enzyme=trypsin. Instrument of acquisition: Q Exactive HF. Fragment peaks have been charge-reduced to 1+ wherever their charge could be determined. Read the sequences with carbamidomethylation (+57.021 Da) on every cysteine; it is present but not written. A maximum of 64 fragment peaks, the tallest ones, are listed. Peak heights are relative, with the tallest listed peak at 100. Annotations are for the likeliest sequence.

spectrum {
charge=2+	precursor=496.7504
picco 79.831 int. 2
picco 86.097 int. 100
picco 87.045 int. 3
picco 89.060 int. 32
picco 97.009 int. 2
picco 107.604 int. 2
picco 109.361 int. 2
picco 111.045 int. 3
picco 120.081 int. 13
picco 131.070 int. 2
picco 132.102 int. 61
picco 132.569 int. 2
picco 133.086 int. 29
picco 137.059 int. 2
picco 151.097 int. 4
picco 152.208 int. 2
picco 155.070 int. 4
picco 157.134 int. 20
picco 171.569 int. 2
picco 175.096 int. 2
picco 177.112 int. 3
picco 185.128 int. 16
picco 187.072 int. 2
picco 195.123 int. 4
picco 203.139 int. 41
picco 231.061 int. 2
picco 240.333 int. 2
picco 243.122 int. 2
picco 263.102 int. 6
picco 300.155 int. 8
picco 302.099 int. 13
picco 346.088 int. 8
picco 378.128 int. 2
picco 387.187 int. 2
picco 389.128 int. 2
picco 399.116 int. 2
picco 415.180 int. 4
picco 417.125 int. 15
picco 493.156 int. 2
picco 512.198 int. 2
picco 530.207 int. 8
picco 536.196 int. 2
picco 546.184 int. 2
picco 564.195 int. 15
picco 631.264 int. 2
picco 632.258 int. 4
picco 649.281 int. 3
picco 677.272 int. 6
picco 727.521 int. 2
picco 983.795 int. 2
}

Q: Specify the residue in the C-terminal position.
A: L/I = leucine or isoleucine.

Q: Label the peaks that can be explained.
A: 132.102: y1, 203.139: y2, 263.102: b2, 378.128: b3, 493.156: b4, 564.195: b5, 677.272: b6, 185.128: y2-H2O, 546.184: b5-H2O, 536.196: a5, 649.281: a6, 187.072: internal DA, 231.061: internal DD, 300.155: internal DAI, 302.099: internal DDA, 346.088: internal DDD, 415.180: internal DDAI, 417.125: internal DDDA, 86.097: Imm-L/I, 120.081: Imm-F

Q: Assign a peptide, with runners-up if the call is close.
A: FDDDAIIAL 99%

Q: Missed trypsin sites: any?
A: Zero missed sites.

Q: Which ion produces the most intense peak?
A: The m/z 86.097 peak is Imm-L/I, meaning the immonium ion of leucine or isoleucine.